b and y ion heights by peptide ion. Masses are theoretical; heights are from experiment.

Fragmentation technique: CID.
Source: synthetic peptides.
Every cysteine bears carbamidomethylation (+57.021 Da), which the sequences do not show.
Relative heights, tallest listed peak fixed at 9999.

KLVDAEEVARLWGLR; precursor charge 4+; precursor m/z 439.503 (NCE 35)
785.4039 <2500> [b7]
656.3614 <2900> [b6]
644.3879 <1000> [y5]
614.8435 <600> [y10++]
612.8510 <500> [b11++]
556.3090 <400> [b10++]
550.3222 <9999> [y9++]
542.9703 <1300> [y14+++]
531.3038 <800> [y4]
527.3188 <3999> [b5]
505.2756 <300> [y13+++]
485.8009 <9901> [y8++]
478.2584 <200> [b9++]
472.2528 <500> [y12+++]
470.9295 <700> [b12+++]
456.2816 <1400> [b4]
410.2314 <1100> [y10+++]
408.9031 <200> [b11+++]
400.7481 <700> [y6++]
393.2056 <2800> [b7++]
371.2084 <500> [b10+++]
367.2172 <1999> [y9+++]
345.2245 <1800> [y3]
341.2547 <2400> [b3]
328.6843 <2300> [b6++]
324.2030 <3100> [y8+++]
322.6976 <300> [y5++]
288.2030 <200> [y2]
266.1555 <200> [y4++]
264.1630 <200> [b5++]
242.1863 <500> [b2]
228.6445 <300> [b4++]
175.1190 <600> [y1]

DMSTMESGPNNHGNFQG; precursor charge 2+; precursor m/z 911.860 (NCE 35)
1619.6213 <1999> [b15]
1489.6124 <300> [y14]
1472.5529 <1600> [b14]
1388.5648 <1200> [y13]
1358.5100 <200> [b13]
1301.4885 <400> [b12]
1257.5243 <3601> [y12]
1164.4296 <400> [b11]
1128.4817 <8197> [y11]
1050.3867 <600> [b10]
1041.4497 <8100> [y10]
984.4282 <5200> [y9]
887.3754 <600> [y8]
874.3436 <9999> [b16++]
854.3461 <6401> [y16++]
839.2910 <1600> [b8]
810.3143 <2500> [b15++]
788.8259 <2900> [y15++]
782.2695 <2500> [b7]
773.3325 <1600> [y7]
745.3099 <1899> [y14++]
736.7801 <1200> [b14++]
695.2375 <2400> [b6]
694.7860 <800> [y13++]
679.7586 <100> [b13++]
659.2896 <1700> [y6]
651.2479 <800> [b12++]
629.2658 <300> [y12++]
566.1949 <1000> [b5]
564.7445 <400> [y11++]
522.2307 <300> [y5]
521.2285 <200> [y10++]
465.2092 <700> [y4]
444.1914 <100> [y8++]
435.1544 <400> [b4]
351.1663 <600> [y3]
334.1067 <200> [b3]

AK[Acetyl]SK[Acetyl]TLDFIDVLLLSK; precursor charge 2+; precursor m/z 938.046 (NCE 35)
1728.9783 <200> [b15]
1641.9462 <700> [b14]
1633.9412 <6000> [y14]
1546.9091 <1400> [y13]
1528.8622 <1000> [b13]
1415.7781 <1300> [b12]
1376.8036 <6601> [y12]
1302.6940 <1300> [b11]
1275.7559 <5698> [y11]
1203.6256 <1000> [b10]
1162.6718 <9999> [y10]
1088.5986 <1500> [b9]
1047.6449 <4299> [y9]
975.5146 <800> [b8]
902.5270 <1500> [y15++]
900.5764 <3701> [y8]
864.9927 <500> [b15++]
828.4462 <1999> [b7]
821.4767 <500> [b14++]
817.4742 <2600> [y14++]
787.4924 <5297> [y7]
773.9582 <400> [y13++]
764.9347 <500> [b13++]
713.4192 <1800> [b6]
708.3926 <700> [b12++]
688.9054 <200> [y12++]
672.4655 <1600> [y6]
651.8506 <1000> [b11++]
638.3816 <100> [y11++]
602.3164 <200> [b10++]
600.3351 <1100> [b5]
581.8395 <1300> [y10++]
573.3970 <3200> [y5]
544.8030 <200> [b9++]
499.2875 <1000> [b4]
460.3130 <3000> [y4]
450.7919 <400> [y8++]
347.2289 <1600> [y3]
329.1819 <1000> [b3]

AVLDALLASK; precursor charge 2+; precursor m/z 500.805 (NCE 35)
854.4982 <300> [b9]
830.4982 <9999> [y8]
767.4662 <900> [b8]
717.4141 <2800> [y7]
696.4291 <1300> [b7]
602.3872 <900> [y6]
583.3450 <800> [b6]
531.3501 <900> [y5]
470.2609 <700> [b5]
465.2870 <200> [y9++]
418.2660 <1100> [y4]
415.7527 <1700> [y8++]
399.2238 <500> [b4]
305.1819 <1400> [y3]
284.1969 <700> [b3]
234.1448 <700> [y2]
171.1128 <1999> [b2]

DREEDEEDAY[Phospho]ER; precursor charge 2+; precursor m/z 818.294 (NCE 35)
1461.4690 <1100> [b11]
1364.4526 <400> [y10]
1332.4264 <500> [b10]
1235.4100 <300> [y9]
1106.3674 <1600> [y8]
1089.3967 <1100> [b9]
1018.3596 <5898> [b8]
991.3405 <3000> [y7]
903.3326 <2099> [b7]
862.2979 <800> [y6]
774.2900 <1800> [b6]
760.7805 <9999> [y11++]
733.2552 <2199> [y5]
731.2381 <200> [b11++]
645.2474 <7597> [b5]
618.2283 <8100> [y4]
547.1912 <1400> [y3]
530.2205 <1999> [b4]
401.1779 <400> [b3]
304.1616 <300> [y2]
272.1353 <300> [b2]

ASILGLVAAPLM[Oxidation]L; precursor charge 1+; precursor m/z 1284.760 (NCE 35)
1153.6649 <9999> [b12]
1126.6904 <200> [y11]
1013.6064 <700> [y10]
1006.6295 <1100> [b11]
900.5223 <400> [y9]
893.5455 <300> [b10]
796.4927 <6000> [b9]
730.4167 <900> [y7]
725.4556 <1200> [b8]
654.4185 <600> [b7]
631.3484 <1500> [y6]
560.3112 <2199> [y5]
555.3501 <400> [b6]
489.2741 <3100> [y4]